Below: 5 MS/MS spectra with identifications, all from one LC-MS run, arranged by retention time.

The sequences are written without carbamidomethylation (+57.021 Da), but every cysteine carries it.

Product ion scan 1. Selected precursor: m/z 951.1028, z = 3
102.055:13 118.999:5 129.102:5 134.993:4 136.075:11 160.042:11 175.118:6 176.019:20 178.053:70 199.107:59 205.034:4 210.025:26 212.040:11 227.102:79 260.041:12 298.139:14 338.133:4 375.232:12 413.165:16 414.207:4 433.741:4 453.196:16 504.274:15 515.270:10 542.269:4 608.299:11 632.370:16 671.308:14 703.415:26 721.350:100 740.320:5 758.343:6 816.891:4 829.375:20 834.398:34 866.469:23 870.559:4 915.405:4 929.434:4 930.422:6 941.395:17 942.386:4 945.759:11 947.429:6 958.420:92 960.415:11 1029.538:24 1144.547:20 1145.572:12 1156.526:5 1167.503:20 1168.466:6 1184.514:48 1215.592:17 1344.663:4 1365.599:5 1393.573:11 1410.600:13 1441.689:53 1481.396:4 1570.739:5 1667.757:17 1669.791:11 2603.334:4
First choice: [Carbamyl]-DRVAGESAEPEPEPEADYYAKEVTR [firm, 99%]
Peaks accounted for: {"721.350": "y12^2", "958.420": "b9", "227.102": "internal EP", "199.107": "internal EP-CO", "1441.689": "y12", "1184.514": "b11", "834.398": "y14^2", "703.415": "y6", "1029.538": "y8", "866.469": "y7", "829.375": "b8", "1167.503": "b11-NH3", "1144.547": "y9", "941.395": "b9-NH3", "1215.592": "y10", "413.165": "internal PEAD", "632.370": "y5", "453.196": "internal EPEP", "504.274": "y4", "298.139": "internal AEP", "671.308": "b6", "1410.600": "b13", "102.055": "imm E", "375.232": "y3", "608.299": "y10^2", "136.075": "imm Y", "1393.573": "b13-NH3", "515.270": "y8^2", "175.118": "y1", "947.429": "y16^2", "758.343": "b7", "930.422": "a9", "1156.526": "a11", "740.320": "b7-H2O", "1570.739": "y13", "542.269": "b5", "433.741": "y7^2", "414.207": "b3"}

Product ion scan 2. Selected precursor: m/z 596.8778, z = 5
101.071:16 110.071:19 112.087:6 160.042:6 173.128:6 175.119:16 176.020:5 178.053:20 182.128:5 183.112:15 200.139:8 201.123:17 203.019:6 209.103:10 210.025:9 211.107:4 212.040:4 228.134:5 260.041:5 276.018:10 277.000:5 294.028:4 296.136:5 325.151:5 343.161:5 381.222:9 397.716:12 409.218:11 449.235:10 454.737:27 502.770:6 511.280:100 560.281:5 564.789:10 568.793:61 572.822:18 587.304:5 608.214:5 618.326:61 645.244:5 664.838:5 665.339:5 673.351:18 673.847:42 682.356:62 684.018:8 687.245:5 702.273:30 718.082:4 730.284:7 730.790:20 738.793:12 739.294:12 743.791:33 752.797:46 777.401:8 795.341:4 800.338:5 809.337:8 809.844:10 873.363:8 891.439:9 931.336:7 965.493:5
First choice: LSAHCSCDSRDNTLQVDINGFTTGRR [firm, 99%]
Peaks accounted for: {"511.280": "y9^2", "682.356": "y12^2", "568.793": "y10^2", "618.326": "y11^2", "752.797": "b13^2", "673.847": "y12-NH3^2", "743.791": "b13-H2O^2", "702.273": "b12^2", "454.737": "y8^2", "110.071": "imm H", "673.351": "y12-H2O^2", "201.123": "b2", "175.119": "y1", "101.071": "imm Q", "183.112": "b2-H2O", "397.716": "y7^2", "409.218": "b4", "809.844": "b14^2 isotope", "209.103": "internal AH", "381.222": "a4", "891.439": "y8-NH3", "777.401": "y7-NH3", "809.337": "b14^2", "873.363": "b15^2", "684.018": "y18^3", "200.139": "internal QV-CO", "931.336": "b8", "502.770": "y9-NH3^2", "112.087": "imm R-NH3", "173.128": "a2", "228.134": "internal QV", "560.281": "y10-NH3^2", "800.338": "b14-H2O^2", "343.161": "internal QVD", "296.136": "internal SAH"}

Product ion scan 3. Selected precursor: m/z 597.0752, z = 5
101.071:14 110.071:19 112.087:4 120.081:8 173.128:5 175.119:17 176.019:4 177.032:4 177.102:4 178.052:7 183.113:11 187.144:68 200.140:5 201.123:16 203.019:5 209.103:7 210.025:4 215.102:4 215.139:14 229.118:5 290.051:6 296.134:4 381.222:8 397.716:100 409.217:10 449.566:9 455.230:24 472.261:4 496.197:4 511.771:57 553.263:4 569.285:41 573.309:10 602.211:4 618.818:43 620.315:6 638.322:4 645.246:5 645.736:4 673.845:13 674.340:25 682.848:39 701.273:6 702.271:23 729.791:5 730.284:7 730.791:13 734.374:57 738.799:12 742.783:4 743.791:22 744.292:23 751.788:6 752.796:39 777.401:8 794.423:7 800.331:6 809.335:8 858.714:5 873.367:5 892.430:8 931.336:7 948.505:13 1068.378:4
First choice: LSAHCSCDSRDNTLQVDIN[Deamidated]GFTTGRR [firm, 99%]
Peaks accounted for: {"397.716": "y7^2", "187.144": "internal TL-CO", "511.771": "y9^2", "618.818": "y11^2", "569.285": "y10^2", "682.848": "y12^2", "752.796": "b13^2", "674.340": "y12-NH3^2", "455.230": "y8^2", "744.292": "b13-H2O^2 isotope", "702.271": "b12^2", "743.791": "b13-H2O^2", "110.071": "imm H", "175.119": "y1", "201.123": "b2", "101.071": "imm Q", "215.139": "internal TL", "673.845": "y12-H2O^2", "183.113": "b2-H2O", "573.309": "y5-NH3", "409.217": "b4", "381.222": "a4", "777.401": "y7-NH3", "809.335": "b14^2", "892.430": "y8-NH3", "120.081": "imm F", "931.336": "b8", "794.423": "y7", "209.103": "internal AH", "800.331": "b14-H2O^2", "229.118": "internal DI", "645.246": "b11^2", "173.128": "a2", "873.367": "b15^2", "472.261": "y4-NH3", "215.102": "internal VD", "296.134": "internal SAH", "112.087": "imm R-NH3"}

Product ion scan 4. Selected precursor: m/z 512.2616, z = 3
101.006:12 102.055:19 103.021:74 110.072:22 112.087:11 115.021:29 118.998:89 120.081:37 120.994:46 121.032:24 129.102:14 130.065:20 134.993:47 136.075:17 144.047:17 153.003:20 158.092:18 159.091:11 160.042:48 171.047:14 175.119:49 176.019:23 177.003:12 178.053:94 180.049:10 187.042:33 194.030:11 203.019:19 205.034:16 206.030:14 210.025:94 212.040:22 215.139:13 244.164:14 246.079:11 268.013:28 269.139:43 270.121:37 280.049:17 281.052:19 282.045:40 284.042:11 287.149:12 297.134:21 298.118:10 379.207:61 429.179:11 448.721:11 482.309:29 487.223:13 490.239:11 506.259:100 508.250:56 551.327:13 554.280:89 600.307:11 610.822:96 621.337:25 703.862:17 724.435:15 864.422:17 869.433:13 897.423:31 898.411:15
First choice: QWLSRGGEIEGFR [firm, 99%]
Peaks accounted for: {"506.259": "prec-H2O^3", "610.822": "y11^2", "554.280": "y10^2", "379.207": "y3", "508.250": "y4", "175.119": "y1", "120.081": "imm F", "897.423": "b8-NH3", "621.337": "y5", "297.134": "b2-H2O", "102.055": "imm E", "158.092": "y1-NH3", "703.862": "y12^2", "864.422": "y8", "287.149": "a2", "112.087": "imm R-NH3", "159.091": "imm W", "490.239": "y4-H2O", "448.721": "b8-H2O^2", "298.118": "b2-NH3"}

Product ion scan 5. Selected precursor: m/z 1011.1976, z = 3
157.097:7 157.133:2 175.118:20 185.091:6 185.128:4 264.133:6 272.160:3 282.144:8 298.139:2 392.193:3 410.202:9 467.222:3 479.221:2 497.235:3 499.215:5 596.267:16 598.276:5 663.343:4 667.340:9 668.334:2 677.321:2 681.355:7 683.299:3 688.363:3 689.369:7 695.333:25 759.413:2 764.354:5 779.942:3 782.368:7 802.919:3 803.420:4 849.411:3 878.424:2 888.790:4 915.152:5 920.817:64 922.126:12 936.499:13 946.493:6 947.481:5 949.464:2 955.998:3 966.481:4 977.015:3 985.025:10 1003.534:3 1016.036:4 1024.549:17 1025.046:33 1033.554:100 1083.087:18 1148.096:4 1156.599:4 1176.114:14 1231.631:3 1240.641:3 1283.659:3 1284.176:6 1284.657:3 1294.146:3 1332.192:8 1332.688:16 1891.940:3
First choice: LASPPSQGEVPPGPLPEAVLALYNSTRDR [good, 90%]
Peaks accounted for: {"1033.554": "y19^2", "920.817": "y26^3", "1025.046": "y19-NH3^2", "175.118": "y1", "1083.087": "y20^2", "1024.549": "y19-H2O^2", "596.267": "internal PPSQGE", "1332.688": "y25^2 isotope", "1176.114": "y22^2", "936.499": "y17^2", "985.025": "y18^2", "410.202": "internal PPSQ", "282.144": "internal SPP", "1332.192": "y25^2", "157.097": "internal SP-CO", "681.355": "b7", "185.091": "internal SP", "264.133": "internal SPP-H2O", "499.215": "internal PSQGE", "966.481": "b10", "803.420": "y14^2 isotope", "663.343": "b7-H2O", "185.128": "b2", "802.919": "y14^2", "467.222": "internal PPSQG", "1231.631": "y23-NH3^2", "272.160": "b3", "849.411": "b9-H2O", "1283.659": "y24^2", "949.464": "b10-NH3", "298.139": "internal PEA", "157.133": "a2"}

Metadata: Sampled organism(s): Homo sapiens. Sample conditions: material: recombinant latency-associated peptide of TGF-beta1. The proteins were cleaved with trypsin. Acquired with HCD fragmentation.